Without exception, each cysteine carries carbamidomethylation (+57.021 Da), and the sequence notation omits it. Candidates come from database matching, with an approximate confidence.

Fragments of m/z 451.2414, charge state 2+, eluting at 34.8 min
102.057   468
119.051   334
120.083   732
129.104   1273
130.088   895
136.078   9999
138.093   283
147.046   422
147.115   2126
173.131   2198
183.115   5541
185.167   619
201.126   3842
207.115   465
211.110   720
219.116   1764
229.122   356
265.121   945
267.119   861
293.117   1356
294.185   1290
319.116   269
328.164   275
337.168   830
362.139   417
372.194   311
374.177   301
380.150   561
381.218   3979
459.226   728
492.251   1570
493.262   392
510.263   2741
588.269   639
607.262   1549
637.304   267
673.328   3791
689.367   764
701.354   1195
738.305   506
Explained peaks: y1 +K at 147.115, y4 +AN[Ammonia-loss]G at 372.194, y5 +S at 459.226, y6 +E at 588.269, y7 +L at 701.354, b2 +SL at 201.126, y1-H2O at 129.104, y1-NH3 at 130.088, b2-H2O at 183.115, a2 at 173.131, imm E at 102.057
Shortlist:
- SLLESAN[Ammonia-loss]GK (fair)
Precursor neutral mass: 900.468 Da

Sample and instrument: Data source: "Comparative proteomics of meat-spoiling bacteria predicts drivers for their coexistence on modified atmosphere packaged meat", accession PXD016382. Recorded for this sample: material: bacterial cells; medium: meat simulation medium; time: exponential growth phase. Protease used: trypsin. Spectra were recorded on Q Exactive HF-X using HCD fragmentation.